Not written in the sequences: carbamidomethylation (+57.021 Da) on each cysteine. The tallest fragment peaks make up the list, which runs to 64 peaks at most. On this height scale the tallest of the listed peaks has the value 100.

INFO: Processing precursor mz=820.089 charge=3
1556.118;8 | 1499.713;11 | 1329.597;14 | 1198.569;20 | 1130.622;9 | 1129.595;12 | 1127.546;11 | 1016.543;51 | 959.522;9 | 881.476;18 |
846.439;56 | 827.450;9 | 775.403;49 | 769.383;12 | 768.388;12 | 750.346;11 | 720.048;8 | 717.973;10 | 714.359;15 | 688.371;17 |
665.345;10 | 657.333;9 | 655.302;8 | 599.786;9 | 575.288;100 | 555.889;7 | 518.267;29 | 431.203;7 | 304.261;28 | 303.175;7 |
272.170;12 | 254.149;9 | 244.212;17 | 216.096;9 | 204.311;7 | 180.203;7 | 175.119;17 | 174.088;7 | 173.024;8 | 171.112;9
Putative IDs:
#1 VGASDGPALIMDAMLGIASLGGASGAR (99%)
Mods: none; Molecular formula: C103H176N30O35S2; Theoretical neutral mass: 2457.2356 Da; Bond coverage: 15 of 26
Fragment matches:
575.288,y7
846.439,y10
1016.543,y12
775.403,y9
518.267,y6
1198.569,b13
881.476,b10
175.119,y1
688.371,y8
1329.597,b14
768.388,b9
1499.713,b16
1127.546,b12
216.096,internal GAS
959.522,y11
171.112,internal LG
655.302,b8
303.175,y3

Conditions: Species sampled: Toxoplasma gondii GT1. The sample: material: tachyzoites. Digest: trypsin. Data acquired on Q Exactive.